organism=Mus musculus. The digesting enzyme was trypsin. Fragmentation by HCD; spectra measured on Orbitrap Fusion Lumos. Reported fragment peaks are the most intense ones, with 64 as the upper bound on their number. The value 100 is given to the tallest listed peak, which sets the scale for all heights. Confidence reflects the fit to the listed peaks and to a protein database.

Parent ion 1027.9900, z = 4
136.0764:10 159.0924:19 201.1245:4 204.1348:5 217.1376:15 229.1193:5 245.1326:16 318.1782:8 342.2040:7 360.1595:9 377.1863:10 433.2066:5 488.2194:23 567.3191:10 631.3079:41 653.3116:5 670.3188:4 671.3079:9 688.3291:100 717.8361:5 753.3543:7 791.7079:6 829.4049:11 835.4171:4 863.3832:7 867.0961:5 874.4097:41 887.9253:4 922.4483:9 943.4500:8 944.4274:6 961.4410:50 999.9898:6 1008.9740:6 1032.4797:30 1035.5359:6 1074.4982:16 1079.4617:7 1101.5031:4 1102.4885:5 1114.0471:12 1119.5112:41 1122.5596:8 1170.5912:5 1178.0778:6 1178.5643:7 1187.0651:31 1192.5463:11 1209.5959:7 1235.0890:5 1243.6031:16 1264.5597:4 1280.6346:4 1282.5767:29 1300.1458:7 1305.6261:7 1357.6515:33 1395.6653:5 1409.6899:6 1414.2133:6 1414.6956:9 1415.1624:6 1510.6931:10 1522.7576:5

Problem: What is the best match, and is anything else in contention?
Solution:
* MLDQPFMTDIIEASSISHMPQLIDIYSASWGPTDNGK (confidence 0.99)

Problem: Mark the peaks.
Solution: immonium Y = 136.0764, immonium W = 159.0924, int SI = 201.1245, y2 = 204.1348, a2 = 217.1376, int LD = 229.1193, b2 = 245.1326, y3 = 318.1782, int DII = 342.2040, b3 = 360.1595, y4 = 433.2066, b4 = 488.2194, int PQLID = 567.3191, y6 = 631.3079, y7-18 = 670.3188, y7-17 = 671.3079, y7 = 688.3291, b7 = 863.3832, y8 = 874.4097, y9 = 961.4410, b18^2+ = 1008.9740, y10 = 1032.4797, b19^2+ = 1074.4982, b9 = 1079.4617, y11-18 = 1101.5031, y11-17 = 1102.4885, y11 = 1119.5112, b21^2+ = 1187.0651, b10 = 1192.5463, b22-17^2+ = 1235.0890, b22^2+ = 1243.6031, y12-18 = 1264.5597, y12 = 1282.5767, b23^2+ = 1300.1458, b11 = 1305.6261, b24^2+ = 1357.6515, y13 = 1395.6653, y14 = 1510.6931

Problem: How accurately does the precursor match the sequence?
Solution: Using the theoretical m/z of 1027.9890, one obtains an error of +1.0 ppm.

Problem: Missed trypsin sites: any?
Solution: Count: 0.

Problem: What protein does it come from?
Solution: Neuroendocrine convertase 2 (Pcsk2, P21661), residues 239 to 275.